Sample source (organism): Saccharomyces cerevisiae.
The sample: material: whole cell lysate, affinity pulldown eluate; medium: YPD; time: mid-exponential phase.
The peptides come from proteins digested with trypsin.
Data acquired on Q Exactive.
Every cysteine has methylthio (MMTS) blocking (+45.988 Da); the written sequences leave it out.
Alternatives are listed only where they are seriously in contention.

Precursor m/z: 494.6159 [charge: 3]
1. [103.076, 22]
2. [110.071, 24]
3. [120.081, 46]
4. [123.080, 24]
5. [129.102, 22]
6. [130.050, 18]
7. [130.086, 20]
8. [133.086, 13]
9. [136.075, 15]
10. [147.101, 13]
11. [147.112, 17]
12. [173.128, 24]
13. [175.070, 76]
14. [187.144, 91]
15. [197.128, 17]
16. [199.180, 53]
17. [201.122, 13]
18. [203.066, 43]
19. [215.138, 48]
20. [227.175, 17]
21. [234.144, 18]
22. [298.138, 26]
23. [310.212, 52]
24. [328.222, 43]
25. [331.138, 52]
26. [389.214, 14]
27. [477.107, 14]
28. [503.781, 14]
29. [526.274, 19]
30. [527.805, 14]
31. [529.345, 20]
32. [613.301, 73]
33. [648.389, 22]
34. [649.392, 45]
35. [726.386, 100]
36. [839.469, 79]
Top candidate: DSLLTLLLSHNQK
Estimated confidence: high
Modifications: none | Chemical formula: C65H112N18O21 | Mass error: +0.6 ppm | Intensity explained: 71% | Bond coverage: 7 of 12 | Species: Saccharomyces cerevisiae | Observed mass: 1480.826 Da | Order not fixed by the main ion series: D1-S2, L3-L6, N11-Q12
Labelled peaks: 147.112 [y1+], 389.214 [y3+], 526.274 [y4+], 613.301 [y5+], 726.386 [y6+], 839.469 [y7+], 203.066 [b2+], 129.102 [y1-H2O+], 130.086 [y1-NH3+], 298.138 [b3-H2O+], 175.070 [a2+], 173.128 [internal SL-CO], 187.144 [internal LT-CO], 197.128 [internal LT-H2O], 199.180 [internal LL-CO], 201.122 [internal SL], 215.138 [internal LT], 227.175 [internal LL], 310.212 [internal LLT-H2O], 328.222 [internal LLT], 110.071 [immonium H]